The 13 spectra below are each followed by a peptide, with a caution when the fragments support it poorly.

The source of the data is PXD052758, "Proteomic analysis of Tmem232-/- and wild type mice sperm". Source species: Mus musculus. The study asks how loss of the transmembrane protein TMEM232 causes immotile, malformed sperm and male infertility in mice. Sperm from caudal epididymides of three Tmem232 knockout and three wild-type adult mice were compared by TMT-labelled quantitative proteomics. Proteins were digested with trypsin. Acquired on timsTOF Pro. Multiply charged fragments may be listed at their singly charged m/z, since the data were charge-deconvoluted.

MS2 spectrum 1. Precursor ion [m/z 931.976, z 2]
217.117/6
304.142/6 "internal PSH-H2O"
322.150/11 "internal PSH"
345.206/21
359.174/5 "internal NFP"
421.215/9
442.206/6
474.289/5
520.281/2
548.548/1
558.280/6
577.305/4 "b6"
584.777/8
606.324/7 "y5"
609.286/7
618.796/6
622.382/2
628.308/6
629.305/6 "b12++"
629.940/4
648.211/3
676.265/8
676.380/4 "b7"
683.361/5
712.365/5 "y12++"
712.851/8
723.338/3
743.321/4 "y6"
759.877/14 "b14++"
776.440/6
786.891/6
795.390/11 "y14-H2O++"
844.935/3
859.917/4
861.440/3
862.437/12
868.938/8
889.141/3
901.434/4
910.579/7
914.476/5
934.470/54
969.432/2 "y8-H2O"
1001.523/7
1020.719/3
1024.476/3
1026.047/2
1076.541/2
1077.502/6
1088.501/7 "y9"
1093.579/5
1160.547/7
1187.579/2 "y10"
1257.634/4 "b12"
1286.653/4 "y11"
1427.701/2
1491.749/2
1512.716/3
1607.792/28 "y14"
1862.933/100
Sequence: AALPSHVVTMLDNFPTK, carrying a sodium ion in place of a proton (+21.982 Da) at an undetermined site (0.90)

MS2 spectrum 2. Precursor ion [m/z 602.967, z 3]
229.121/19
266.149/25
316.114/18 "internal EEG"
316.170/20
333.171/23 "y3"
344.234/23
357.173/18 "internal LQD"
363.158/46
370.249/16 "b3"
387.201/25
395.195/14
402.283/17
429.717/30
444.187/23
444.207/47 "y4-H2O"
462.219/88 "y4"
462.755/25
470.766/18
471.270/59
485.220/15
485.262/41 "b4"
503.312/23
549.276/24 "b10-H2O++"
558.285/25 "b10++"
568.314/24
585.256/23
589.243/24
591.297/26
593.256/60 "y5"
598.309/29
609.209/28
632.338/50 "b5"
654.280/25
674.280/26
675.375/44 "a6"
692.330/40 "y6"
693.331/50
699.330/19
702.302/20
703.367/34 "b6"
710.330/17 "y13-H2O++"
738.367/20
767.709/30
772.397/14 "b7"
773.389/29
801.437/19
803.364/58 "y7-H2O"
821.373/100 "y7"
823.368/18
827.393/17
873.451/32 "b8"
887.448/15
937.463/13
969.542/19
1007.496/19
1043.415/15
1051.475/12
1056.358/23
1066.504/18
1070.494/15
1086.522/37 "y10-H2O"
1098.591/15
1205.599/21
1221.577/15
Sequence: KLQDFAS[Dehydrated]TIEVMEEGK (0.45) / KLQDFAST[Dehydrated]IEVMEEGK (0.40)
The peaks do not settle the modification site.

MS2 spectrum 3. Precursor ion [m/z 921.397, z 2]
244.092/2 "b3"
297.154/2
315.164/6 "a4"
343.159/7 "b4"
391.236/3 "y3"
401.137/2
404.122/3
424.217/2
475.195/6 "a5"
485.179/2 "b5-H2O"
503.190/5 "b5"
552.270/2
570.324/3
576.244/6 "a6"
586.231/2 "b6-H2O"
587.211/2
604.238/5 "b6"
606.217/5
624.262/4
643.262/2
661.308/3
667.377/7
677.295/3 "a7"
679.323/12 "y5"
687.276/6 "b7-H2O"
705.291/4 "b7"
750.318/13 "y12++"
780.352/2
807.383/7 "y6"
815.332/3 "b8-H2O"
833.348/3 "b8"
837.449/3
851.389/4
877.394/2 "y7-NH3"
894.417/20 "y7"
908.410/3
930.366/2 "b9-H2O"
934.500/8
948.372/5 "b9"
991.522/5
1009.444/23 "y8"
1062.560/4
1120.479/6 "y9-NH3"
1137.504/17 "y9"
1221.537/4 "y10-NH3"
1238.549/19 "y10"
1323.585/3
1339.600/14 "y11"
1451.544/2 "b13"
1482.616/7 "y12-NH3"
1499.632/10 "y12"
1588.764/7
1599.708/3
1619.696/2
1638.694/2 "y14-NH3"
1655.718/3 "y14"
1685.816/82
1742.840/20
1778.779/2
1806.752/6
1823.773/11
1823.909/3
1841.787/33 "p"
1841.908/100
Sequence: GEGVC[Carbamidomethyl]TTQN[Deamidated]SQQC[Carbamidomethyl]MLK (0.99)
Modifications: carbamidomethylation on C5, deamidation on N9 and carbamidomethylation on C13
Elemental formula: C71H120N22O29S3

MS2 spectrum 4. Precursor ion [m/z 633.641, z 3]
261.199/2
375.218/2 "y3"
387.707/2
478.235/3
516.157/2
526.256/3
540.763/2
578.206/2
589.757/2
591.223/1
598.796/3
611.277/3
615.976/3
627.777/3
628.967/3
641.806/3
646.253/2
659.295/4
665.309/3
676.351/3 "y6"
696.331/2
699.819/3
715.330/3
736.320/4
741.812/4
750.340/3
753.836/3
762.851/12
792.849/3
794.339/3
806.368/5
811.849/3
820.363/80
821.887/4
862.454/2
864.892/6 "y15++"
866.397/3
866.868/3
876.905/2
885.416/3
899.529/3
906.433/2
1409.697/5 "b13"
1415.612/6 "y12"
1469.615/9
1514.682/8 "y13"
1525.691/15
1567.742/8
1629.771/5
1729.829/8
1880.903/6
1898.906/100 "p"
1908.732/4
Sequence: GLTLVELWEGSSVDDIK with a potassium ion in place of a proton (+37.956 Da) (unlocalised) (0.40) / another sequence or form (0.60)

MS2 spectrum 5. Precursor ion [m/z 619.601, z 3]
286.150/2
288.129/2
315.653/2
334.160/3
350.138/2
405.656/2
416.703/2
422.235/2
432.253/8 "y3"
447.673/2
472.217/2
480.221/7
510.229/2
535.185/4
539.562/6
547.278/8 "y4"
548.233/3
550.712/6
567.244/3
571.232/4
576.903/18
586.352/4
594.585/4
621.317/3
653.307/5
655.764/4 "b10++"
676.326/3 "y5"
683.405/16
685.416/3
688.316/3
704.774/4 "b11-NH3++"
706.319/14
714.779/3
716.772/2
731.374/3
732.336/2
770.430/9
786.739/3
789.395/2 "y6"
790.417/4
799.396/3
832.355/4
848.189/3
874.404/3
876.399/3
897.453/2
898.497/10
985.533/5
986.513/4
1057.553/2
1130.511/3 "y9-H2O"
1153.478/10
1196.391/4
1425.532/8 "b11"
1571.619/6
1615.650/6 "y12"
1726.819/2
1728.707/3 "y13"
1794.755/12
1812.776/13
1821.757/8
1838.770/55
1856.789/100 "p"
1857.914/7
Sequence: QLHEYETELEDERK and a calcium ion in place of two protons (+37.947 Da), position not fixed by the fragments (0.40) / another sequence or form (0.60)

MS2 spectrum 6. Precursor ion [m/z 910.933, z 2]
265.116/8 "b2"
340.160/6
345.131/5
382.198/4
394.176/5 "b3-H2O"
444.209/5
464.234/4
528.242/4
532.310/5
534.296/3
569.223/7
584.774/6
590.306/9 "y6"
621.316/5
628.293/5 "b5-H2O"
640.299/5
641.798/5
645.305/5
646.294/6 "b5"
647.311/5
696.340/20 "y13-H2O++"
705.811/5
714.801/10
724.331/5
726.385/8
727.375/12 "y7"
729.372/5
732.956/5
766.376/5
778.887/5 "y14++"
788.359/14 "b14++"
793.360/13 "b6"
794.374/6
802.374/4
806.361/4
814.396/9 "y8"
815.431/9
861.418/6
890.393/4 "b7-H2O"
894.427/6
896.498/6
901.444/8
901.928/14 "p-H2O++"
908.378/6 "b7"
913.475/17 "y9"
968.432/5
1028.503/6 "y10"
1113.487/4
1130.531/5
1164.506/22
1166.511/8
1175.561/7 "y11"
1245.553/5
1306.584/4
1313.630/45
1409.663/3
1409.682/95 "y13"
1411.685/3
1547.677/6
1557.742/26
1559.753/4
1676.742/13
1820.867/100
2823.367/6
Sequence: TYFPHFDVSHGSAQ[Deamidated]VK (0.80) / another sequence or form (0.20)

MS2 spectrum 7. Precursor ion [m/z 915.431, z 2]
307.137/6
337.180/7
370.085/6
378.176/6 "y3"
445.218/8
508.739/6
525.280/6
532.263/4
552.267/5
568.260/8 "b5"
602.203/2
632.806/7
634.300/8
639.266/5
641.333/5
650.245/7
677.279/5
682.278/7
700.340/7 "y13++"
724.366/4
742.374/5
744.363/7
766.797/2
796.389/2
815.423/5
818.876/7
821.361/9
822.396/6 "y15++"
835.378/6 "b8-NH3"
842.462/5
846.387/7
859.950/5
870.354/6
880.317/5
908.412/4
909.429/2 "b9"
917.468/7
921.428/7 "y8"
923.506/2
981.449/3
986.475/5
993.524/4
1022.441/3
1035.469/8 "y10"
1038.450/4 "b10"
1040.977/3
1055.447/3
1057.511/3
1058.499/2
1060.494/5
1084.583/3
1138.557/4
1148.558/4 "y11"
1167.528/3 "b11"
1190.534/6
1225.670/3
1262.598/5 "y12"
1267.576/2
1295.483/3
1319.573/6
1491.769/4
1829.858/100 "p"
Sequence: AN[Deamidated]LMHNLGGEEVSVAC[Carbamidomethyl]K (0.98)
Modifications: deamidation on N2 and carbamidomethylation on C16
Elemental formula: C75H124N22O27S2

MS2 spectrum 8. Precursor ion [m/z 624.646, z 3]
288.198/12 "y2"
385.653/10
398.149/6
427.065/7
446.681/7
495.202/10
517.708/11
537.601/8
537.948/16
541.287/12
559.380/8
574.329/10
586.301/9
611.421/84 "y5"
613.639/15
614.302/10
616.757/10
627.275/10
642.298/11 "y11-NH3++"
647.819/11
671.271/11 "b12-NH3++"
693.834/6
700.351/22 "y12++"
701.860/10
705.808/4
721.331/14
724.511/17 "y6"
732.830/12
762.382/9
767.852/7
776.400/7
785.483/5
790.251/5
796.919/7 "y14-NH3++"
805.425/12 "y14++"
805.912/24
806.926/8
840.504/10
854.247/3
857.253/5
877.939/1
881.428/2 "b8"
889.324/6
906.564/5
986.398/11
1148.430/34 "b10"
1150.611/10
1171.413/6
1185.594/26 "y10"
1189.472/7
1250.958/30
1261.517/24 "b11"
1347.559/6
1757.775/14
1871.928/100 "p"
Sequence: DFPLVDGHNDLPLLLR plus a calcium ion in place of two protons (+37.947 Da), site not determined (0.40) / another sequence or form (0.60)

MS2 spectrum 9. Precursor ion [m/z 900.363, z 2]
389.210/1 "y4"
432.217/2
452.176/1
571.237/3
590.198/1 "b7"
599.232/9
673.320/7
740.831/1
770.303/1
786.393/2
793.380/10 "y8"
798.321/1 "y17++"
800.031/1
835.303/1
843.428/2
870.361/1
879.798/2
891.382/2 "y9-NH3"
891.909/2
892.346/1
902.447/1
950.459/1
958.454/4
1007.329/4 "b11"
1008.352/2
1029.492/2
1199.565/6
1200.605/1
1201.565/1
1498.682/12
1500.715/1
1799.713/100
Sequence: M[Oxidation]GGGGT[Dehydrated]MNMGDPYGSGGQK (0.15) / M[Oxidation]GGGGTMNMGD[Dehydrated]PYGSGGQK (0.15) / MGGGGT[Dehydrated]M[Oxidation]NMGDPYGSGGQK (0.05) / another sequence or form (0.65)
The peaks do not settle the modification site.

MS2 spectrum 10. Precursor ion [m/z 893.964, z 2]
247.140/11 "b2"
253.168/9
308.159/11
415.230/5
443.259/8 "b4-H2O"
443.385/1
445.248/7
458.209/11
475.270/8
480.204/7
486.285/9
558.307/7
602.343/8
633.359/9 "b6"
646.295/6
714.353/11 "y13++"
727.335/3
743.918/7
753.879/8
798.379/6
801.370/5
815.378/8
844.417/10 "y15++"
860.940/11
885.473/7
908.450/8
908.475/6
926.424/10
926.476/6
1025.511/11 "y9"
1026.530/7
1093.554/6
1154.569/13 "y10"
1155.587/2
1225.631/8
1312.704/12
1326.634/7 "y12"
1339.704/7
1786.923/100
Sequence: VFLTTAEVISQQVSDK with a sodium ion in place of a proton (+21.982 Da); the site is not settled (0.40) / another sequence or form (0.60)

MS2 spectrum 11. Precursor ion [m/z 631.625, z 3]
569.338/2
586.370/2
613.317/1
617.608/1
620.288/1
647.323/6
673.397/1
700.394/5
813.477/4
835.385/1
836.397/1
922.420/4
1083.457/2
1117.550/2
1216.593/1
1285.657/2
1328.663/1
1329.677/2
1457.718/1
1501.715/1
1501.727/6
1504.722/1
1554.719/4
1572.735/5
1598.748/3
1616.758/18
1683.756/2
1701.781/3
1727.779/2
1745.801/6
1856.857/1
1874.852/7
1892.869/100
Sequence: no reliable match

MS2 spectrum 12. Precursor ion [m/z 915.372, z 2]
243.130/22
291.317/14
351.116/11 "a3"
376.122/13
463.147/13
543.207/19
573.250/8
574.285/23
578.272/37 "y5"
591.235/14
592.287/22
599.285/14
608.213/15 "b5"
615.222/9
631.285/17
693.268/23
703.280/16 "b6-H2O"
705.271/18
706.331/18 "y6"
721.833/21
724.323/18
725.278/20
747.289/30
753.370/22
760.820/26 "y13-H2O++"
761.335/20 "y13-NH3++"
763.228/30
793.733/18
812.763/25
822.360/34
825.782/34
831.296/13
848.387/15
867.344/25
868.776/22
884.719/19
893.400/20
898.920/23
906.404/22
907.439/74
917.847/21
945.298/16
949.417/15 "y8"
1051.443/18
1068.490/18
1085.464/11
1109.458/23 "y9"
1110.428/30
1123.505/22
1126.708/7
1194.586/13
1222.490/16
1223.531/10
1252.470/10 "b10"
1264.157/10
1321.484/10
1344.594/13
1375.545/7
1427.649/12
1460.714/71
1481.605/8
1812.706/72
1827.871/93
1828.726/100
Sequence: MC[Carbamidomethyl]SQTLC[Carbamidomethyl]QN[Deamidated]QGVC[Carbamidomethyl]SR (0.35) / MC[Carbamidomethyl]SQTLC[Carbamidomethyl]Q[Deamidated]NQGVC[Carbamidomethyl]SR (0.10) / another sequence or form (0.55)
The peaks do not settle the modification site.

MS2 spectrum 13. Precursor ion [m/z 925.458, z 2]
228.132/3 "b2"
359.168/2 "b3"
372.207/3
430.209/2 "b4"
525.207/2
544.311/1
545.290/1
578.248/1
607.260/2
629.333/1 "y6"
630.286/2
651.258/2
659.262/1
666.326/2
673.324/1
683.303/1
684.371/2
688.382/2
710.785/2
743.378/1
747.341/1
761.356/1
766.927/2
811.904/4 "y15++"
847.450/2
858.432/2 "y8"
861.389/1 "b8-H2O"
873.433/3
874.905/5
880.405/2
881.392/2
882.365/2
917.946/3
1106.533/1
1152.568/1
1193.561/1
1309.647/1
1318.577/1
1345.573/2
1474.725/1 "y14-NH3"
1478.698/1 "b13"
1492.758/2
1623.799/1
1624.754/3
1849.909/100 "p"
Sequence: NIMALENAITQQEGPAK + a sodium ion in place of a proton (+21.982 Da) (site open) (0.40) / another sequence or form (0.60)